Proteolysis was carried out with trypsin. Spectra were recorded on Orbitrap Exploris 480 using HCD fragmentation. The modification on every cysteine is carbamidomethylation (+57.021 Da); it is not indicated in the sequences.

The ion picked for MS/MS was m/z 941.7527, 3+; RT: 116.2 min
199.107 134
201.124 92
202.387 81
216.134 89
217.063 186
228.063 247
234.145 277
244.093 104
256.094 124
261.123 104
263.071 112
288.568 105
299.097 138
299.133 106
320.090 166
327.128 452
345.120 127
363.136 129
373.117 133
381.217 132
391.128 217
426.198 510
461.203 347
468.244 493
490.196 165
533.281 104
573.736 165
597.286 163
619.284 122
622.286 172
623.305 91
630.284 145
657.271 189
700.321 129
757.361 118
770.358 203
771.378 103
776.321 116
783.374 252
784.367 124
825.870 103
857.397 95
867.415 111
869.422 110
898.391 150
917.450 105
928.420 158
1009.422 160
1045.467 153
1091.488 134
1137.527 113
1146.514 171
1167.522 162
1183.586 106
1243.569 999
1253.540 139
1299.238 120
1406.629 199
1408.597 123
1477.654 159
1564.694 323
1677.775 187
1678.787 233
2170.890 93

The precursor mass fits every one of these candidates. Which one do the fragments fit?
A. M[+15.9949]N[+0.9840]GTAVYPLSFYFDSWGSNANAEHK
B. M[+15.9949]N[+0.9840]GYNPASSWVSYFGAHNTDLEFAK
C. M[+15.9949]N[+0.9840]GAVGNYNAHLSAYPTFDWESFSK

It is C, M[+15.9949]N[+0.9840]GAVGNYNAHLSAYPTFDWESFSK. The number of matched b and y ions is 3 for A, 2 for B and 22 for C.

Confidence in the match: 0.99
Explained peaks:
m/z 199.107: int. PT
m/z 201.124: int. LS
m/z 216.134: y2-H2O
m/z 234.145: y2
m/z 244.093: int. N[+0.9840]GA
m/z 256.094: b3-CH4SO
m/z 261.123: int. YP
m/z 263.071: b2
m/z 320.090: b3
m/z 327.128: b4-CH4SO
m/z 363.136: a4
m/z 373.117: b4-H2O
m/z 381.217: y3
m/z 391.128: b4
m/z 426.198: b5-CH4SO
m/z 461.203: int. PTFD
m/z 468.244: y4
m/z 490.196: b5
m/z 573.736: b11(2+)
m/z 597.286: y5
m/z 622.286: y10(2+)
m/z 630.284: b12(2+)
m/z 776.321: int. PTFDWE
m/z 783.374: y6
m/z 898.391: y7
m/z 1009.422: b10
m/z 1045.467: y8
m/z 1146.514: y9
m/z 1167.522: y20(2+)
m/z 1243.569: y10
m/z 1406.629: y11
m/z 1477.654: y12
m/z 1564.694: y13
m/z 1677.775: y14
m/z 1678.787: y14 isotope